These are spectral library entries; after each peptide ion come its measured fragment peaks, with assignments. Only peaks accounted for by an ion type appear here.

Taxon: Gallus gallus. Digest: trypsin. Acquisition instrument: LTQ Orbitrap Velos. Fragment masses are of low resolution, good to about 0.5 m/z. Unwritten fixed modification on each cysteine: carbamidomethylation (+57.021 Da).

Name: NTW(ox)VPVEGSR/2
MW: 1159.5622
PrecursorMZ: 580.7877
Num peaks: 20
175.2 3 y1
216.1 4 b2
319.1 3 y3
400.1 4 b3-H2O
418.1 11 b3
419.1 1 b3 iso1
464.2 48 y8-H2O 2+
473.3 6 y8 2+
489.2 4 a4
499.2 11 b4-H2O
517.2 26 b4
518.1 4 b4 iso1
644.4 100 y6
645.3 16 y6 iso1
743.4 22 y7
744.4 5 y7 iso1
927.5 5 y8-H2O
928.6 2 y8-H2O iso1
945.5 16 y8
946.7 4 y8 iso1
Match confidence: fairly high, 90%

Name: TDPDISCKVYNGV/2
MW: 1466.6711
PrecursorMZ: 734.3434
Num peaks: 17
271.2 3 y3-H2O
289.1 5 y3
452.2 9 y4
524.3 6 b5-H2O
542.2 18 b5
543.2 3 b5 iso1
626.5 100 y11 2+
629.2 4 b6
662.4 10 y6-NH3
789.5 5 b7
822.4 4 y7-NH3
839.5 4 y7
926.5 20 y8
927.6 7 y8 iso1
1016.5 16 b9
1154.6 3 y10
1179.7 13 b10
Match confidence: high, 99%